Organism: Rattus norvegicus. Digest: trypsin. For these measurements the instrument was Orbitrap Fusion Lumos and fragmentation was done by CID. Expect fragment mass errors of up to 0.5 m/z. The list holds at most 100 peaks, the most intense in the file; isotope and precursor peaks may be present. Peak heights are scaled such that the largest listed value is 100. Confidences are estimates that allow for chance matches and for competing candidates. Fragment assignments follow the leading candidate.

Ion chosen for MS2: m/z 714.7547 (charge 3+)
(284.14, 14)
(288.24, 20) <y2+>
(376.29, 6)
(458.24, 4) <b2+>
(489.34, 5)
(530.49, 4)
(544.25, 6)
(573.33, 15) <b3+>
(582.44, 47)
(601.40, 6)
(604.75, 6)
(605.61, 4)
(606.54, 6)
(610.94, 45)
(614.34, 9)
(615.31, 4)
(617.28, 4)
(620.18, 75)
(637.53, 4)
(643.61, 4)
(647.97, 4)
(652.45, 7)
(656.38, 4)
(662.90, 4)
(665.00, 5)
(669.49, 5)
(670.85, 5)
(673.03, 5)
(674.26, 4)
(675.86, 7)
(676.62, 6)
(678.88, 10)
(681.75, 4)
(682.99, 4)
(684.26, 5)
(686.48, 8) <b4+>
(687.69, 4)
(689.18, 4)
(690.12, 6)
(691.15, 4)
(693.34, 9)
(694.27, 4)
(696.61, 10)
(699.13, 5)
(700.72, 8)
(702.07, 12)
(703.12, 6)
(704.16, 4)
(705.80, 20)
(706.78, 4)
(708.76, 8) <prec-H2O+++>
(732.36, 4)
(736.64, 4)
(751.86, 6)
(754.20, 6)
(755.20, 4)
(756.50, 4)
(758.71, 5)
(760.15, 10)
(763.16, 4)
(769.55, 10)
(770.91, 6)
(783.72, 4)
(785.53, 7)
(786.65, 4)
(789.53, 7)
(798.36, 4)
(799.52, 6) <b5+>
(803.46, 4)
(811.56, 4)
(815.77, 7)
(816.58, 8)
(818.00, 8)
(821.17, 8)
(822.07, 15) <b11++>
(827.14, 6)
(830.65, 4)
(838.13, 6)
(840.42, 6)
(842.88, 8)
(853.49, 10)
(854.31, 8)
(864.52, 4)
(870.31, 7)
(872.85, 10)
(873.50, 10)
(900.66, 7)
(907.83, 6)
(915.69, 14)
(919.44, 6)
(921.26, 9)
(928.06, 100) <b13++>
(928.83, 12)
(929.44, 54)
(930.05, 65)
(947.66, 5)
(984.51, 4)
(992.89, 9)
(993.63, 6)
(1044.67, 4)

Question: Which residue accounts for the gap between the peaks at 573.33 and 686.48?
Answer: The spacing of 113.15 matches leucine or isoleucine (L/I), whose residue mass is 113.08.

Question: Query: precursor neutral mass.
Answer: Computed: 2141.242 Da. Method: (m/z − 1.00728) × 3.

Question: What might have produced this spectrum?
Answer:
  [TMT6plex]-IDDLLTSINAK[TMT6plex]PDLR, probability 0.98

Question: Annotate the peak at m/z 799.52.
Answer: m/z: 799.52 | Ion: b5+ | Description: the first 5 residues (IDDLL), charge 1+

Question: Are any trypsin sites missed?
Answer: Zero.